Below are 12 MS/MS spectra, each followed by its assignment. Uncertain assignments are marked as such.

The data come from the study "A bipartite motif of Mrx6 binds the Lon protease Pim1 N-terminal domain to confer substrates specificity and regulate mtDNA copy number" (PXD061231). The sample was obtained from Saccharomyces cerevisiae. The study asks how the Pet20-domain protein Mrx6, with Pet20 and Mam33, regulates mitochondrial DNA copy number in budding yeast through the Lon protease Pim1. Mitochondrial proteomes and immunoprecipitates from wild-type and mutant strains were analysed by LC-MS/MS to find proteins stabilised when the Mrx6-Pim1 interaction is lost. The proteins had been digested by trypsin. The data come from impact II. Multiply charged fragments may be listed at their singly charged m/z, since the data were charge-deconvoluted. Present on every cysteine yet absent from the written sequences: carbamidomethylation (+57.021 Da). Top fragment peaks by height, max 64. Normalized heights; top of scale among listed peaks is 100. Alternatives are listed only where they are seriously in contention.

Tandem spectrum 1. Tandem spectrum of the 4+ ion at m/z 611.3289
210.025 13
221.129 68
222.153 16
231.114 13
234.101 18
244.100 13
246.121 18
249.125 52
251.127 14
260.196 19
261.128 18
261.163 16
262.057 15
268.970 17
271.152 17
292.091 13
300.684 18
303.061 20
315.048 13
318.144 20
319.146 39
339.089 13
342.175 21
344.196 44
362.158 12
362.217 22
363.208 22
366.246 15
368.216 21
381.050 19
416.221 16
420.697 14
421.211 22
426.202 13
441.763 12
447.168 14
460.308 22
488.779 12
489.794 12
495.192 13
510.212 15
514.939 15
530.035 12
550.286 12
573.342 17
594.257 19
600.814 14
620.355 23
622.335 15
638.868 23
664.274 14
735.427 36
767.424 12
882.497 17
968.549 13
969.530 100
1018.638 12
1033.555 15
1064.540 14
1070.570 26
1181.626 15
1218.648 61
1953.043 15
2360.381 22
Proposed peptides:
1. SGYLIPDYELTTLSTPLQFKR, probability 60%
Peak assignments:
- b4, 421.211
- y8^2, 488.779
- y13^2, 767.424

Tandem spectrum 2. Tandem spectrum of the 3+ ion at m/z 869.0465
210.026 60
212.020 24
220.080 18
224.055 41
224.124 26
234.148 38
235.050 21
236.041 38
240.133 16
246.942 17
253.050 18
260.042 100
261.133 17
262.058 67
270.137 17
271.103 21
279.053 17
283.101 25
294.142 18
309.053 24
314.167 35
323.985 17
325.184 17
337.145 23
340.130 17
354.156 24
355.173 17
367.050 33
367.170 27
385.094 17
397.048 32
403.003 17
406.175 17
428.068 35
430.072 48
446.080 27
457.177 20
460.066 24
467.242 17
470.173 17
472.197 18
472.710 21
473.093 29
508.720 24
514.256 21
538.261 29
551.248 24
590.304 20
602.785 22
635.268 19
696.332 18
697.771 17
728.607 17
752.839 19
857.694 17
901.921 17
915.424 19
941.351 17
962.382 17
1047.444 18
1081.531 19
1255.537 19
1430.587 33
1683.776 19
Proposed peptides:
1. SGGSDASQDRAAGGGSSFMNTLMADSK, probability 60%
Peak assignments:
- y2, 234.148
- b4-H2O, 271.103
- b6-H2O, 457.177
- b10-H2O^2, 472.197
- y5, 551.248
- b21-H2O^2, 962.382
- b17-H2O, 1430.587

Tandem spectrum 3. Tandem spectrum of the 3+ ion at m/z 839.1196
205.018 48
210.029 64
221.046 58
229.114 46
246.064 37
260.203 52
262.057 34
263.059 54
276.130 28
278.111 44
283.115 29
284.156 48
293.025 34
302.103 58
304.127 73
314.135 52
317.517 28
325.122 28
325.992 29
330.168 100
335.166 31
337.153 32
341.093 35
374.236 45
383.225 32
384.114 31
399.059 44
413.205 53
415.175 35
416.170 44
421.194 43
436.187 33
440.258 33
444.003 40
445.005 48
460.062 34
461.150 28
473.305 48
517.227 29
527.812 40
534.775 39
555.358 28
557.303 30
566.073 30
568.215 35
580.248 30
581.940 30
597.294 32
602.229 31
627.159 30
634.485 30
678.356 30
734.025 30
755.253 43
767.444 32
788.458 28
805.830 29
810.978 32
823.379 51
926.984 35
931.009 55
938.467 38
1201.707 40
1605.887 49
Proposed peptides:
1. DTPVIEVADNFIFPEKNIVNLK, probability 90%
Molecular formula: C116H183N27O35; Calculated monoisotopic mass: 2514.3370 Da; Precursor error: -0.0 ppm; From protein: Catabolic L-serine/threonine dehydratase (CHA1, P25379); Order not shown by the fragments: D1-P3, I5-E6, V7-D9, N10-I12, P14-I18, N20-K22
Peak assignments:
- b3, 314.135
- y3, 374.236
- b4, 413.205
- y4, 473.305
- y9^2, 527.812
- y13^2, 788.458
- y16^2, 931.009
- y10, 1201.707

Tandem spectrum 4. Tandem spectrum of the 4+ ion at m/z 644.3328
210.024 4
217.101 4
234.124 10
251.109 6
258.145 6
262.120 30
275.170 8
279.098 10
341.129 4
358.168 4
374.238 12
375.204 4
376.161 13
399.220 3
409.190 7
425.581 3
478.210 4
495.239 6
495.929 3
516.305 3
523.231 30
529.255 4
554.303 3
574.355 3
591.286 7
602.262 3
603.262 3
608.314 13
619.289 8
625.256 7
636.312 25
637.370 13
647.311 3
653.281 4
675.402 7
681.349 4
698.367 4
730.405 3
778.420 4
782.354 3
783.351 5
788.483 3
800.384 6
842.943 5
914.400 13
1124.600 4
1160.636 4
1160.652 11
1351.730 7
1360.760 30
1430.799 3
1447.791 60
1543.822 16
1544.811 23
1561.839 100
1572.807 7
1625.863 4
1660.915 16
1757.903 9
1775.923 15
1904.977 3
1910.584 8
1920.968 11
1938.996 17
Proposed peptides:
1. NFNFLYDVNSSIEDKLTSIVQK, probability 99%
Molecular formula: C116H180N28O38; Calculated monoisotopic mass: 2573.3013 Da; Precursor error: +0.3 ppm; From protein: C-1-tetrahydrofolate synthase, mitochondrial (MIS1, P09440); Order not shown by the fragments: N1-F2, D14-K15, S18-I19, Q21-K22
Peak assignments:
- a2, 234.124
- y2-NH3, 258.145
- b2, 262.120
- y2, 275.170
- YD internal, 279.098
- y3, 374.238
- NFL internal, 375.204
- b3, 376.161
- y9^2, 516.305
- b4, 523.231
- y15^3, 554.303
- y5, 574.355
- a5, 608.314
- b5-NH3, 619.289
- b5, 636.312
- y11^2, 637.370
- y6, 675.402
- b6-NH3, 782.354
- y7, 788.483
- b7, 914.400
- y10, 1160.652
- y12, 1360.760
- y13, 1447.791
- y14-H2O, 1543.822
- y14-NH3, 1544.811
- y14, 1561.839
- y15, 1660.915
- y16-H2O, 1757.903
- y16, 1775.923
- y17-H2O, 1920.968
- y17, 1938.996

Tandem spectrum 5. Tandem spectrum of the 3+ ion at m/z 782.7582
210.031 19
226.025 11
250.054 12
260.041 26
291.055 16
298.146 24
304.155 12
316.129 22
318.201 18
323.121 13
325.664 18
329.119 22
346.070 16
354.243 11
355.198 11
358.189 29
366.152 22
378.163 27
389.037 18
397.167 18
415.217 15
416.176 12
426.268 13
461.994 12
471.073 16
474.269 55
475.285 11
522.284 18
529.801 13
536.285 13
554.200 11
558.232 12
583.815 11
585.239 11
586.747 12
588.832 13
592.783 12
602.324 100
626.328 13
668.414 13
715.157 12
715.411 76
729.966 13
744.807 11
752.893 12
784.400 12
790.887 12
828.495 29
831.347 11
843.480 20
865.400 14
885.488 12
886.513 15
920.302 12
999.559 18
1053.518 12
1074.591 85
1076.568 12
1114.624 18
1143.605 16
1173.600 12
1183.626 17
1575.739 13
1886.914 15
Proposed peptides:
1. VKGIVCSVGGGGLYNGIIQGLER, probability 90%
Molecular formula: C102H172N30O31S; Calculated monoisotopic mass: 2345.2526 Da; Precursor error: +0.1 ppm; From protein: Catabolic L-serine/threonine dehydratase (CHA1, P25379); Order not shown by the fragments: V1-V8, L13-Y14, N15-G16, G20-R23
Peak assignments:
- y4, 474.269
- b12^2, 536.285
- y5, 602.324
- y6, 715.411
- y7, 828.495
- b8, 843.480
- y9, 999.559

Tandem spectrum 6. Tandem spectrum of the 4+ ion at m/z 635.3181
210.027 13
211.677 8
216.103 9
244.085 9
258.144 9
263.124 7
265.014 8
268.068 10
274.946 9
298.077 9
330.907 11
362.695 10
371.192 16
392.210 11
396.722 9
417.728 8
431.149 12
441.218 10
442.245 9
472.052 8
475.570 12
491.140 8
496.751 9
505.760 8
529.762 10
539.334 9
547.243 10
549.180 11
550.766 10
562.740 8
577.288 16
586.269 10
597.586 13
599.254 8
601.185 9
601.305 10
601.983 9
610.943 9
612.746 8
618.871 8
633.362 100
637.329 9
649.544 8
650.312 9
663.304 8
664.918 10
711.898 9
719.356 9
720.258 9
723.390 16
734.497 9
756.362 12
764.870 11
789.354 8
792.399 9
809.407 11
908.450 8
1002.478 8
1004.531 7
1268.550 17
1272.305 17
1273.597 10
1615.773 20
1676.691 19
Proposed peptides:
1. NEPVPSVSISNDVNTHNEGSSVKK, probability 60%
Peak assignments:
- y14-NH3^2, 756.362
- y14^2, 764.870
- b8-H2O, 792.399
- y17^2, 908.450
- y15, 1615.773

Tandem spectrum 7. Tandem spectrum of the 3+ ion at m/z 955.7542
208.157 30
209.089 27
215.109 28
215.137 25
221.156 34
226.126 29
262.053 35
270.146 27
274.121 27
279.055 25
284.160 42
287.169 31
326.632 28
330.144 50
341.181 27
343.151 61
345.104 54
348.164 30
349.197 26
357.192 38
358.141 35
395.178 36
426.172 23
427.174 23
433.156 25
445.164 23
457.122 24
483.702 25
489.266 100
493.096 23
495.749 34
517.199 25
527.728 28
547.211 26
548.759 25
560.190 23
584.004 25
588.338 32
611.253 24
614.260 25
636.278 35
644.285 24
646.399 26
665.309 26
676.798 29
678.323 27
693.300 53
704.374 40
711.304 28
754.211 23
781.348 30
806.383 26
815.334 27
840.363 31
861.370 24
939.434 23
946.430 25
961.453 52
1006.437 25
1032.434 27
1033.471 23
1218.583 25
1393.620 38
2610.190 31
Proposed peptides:
1. M[Oxidation]DLTSFLNDDTFGSSWAEEDVDLNK, probability 60%
Peak assignments:
- NDD internal, 345.104
- a3, 348.164
- b3-H2O, 358.141
- y4, 489.266
- y5, 588.338
- b6-H2O, 693.300
- b6, 711.304
- b7-H2O, 806.383
- y8, 961.453
- y10, 1218.583

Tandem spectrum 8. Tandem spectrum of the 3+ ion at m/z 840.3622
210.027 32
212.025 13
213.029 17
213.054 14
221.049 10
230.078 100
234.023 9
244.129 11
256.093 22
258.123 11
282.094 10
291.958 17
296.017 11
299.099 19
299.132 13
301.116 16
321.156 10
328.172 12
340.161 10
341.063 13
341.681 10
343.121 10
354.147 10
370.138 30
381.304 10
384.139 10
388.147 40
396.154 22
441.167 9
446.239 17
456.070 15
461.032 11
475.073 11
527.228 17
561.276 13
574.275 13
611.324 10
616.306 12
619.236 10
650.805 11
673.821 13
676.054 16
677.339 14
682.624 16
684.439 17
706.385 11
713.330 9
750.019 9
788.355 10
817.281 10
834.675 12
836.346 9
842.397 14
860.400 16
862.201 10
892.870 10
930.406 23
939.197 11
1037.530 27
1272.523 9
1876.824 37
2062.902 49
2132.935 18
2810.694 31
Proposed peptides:
1. DGGASAWGNQDDGNRSAWNNQGNK, probability 90%
Molecular formula: C101H147N37O40; Calculated monoisotopic mass: 2518.0606 Da; Precursor error: +1.7 ppm; From protein: Transcription elongation factor SPT5 (SPT5, P27692); Order not shown by the fragments: D1-G3, A6-Q10, D11-A17, W18-N20, Q21-K24
Peak assignments:
- b3, 230.078
- y2-NH3, 244.129
- b4, 301.116
- GNR internal, 328.172
- b5-H2O, 370.138
- b5, 388.147
- y4, 446.239
- y14^2, 788.355
- y7, 860.400

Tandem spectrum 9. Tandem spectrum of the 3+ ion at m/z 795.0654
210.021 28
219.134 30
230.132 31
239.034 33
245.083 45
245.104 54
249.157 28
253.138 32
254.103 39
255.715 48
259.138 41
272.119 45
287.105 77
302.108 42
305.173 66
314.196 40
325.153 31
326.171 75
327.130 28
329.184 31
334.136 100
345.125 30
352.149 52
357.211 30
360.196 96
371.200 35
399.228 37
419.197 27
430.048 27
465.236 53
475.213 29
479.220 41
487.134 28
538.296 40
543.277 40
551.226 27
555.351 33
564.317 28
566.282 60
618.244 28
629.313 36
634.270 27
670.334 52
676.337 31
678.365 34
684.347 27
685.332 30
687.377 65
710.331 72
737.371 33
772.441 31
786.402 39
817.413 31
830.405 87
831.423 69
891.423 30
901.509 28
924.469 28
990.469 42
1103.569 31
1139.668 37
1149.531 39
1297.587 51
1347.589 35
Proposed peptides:
1. KGTVSDDISSLLQESLGSM[Oxidation]PFR, probability 60%
Peak assignments:
- b11-H2O^2, 543.277
- y4, 566.282
- y6, 710.331
- b14^2, 737.371
- b10, 990.469
- b11, 1103.569
- y10-H2O, 1149.531

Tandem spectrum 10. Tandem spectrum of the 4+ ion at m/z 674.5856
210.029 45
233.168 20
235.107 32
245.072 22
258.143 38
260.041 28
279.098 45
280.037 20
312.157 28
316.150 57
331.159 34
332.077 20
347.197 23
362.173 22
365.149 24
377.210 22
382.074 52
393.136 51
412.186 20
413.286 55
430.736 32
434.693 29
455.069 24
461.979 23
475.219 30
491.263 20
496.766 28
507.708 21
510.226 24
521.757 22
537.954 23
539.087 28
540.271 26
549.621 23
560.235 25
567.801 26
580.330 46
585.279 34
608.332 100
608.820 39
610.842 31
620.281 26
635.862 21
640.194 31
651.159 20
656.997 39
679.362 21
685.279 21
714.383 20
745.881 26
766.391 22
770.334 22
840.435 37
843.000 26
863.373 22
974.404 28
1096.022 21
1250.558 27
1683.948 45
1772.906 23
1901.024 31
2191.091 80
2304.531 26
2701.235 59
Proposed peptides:
1. YDNIPEHAFYMVGGIEDVVAKAEK, probability 60%
Peak assignments:
- y2-H2O, 258.143
- b2, 279.098
- y3, 347.197
- a3, 365.149
- b3, 393.136
- y12^2, 608.332
- y14-H2O^2, 714.383
- b10, 1250.558

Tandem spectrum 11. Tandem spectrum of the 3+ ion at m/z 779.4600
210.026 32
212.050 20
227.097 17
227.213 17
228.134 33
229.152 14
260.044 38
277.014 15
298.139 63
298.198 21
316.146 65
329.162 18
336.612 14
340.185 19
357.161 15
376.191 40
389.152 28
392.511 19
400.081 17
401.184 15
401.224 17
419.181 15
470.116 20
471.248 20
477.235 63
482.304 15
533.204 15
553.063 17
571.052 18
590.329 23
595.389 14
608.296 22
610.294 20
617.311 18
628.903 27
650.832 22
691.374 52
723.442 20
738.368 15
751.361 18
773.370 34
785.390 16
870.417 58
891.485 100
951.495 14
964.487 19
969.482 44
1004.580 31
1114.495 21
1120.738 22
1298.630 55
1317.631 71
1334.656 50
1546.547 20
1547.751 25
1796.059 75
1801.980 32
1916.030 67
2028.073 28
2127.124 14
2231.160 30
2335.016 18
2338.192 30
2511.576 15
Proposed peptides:
1. DINSQGFKIALELLAKLPLPR, probability 60%
Peak assignments:
- y5^2, 298.198
- y4, 482.304
- y5, 595.389

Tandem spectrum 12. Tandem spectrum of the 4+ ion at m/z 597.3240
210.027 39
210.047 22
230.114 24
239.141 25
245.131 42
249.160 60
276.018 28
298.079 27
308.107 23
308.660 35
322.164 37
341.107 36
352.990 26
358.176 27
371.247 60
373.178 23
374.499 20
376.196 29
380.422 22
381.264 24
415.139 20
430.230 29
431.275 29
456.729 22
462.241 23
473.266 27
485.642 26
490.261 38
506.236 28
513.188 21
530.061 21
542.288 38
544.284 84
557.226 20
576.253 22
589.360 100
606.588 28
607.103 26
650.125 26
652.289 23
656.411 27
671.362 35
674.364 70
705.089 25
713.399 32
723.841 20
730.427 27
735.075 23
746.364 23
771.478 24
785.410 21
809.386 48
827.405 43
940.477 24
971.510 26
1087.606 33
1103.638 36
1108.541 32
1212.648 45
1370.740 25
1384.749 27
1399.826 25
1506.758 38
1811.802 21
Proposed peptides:
1. TARENAPSIVFIDEIDAIGKAR, probability 90%
Molecular formula: C104H172N30O34; Calculated monoisotopic mass: 2385.2652 Da; Precursor error: +0.7 ppm; From protein: Mitochondrial inner membrane m-AAA protease component YTA12 (YTA12, P40341); Order not shown by the fragments: T1-A6, P7-S8, F11-I12, D13-I15, D16-I18, G19-R22
Peak assignments:
- b6^2, 322.164
- y4, 431.275
- b9-NH3^2, 462.241
- y10^2, 544.284
- y12^2, 674.364
- y7-NH3, 713.399
- y7, 730.427
- b8-H2O, 809.386
- b8, 827.405
- b9, 940.477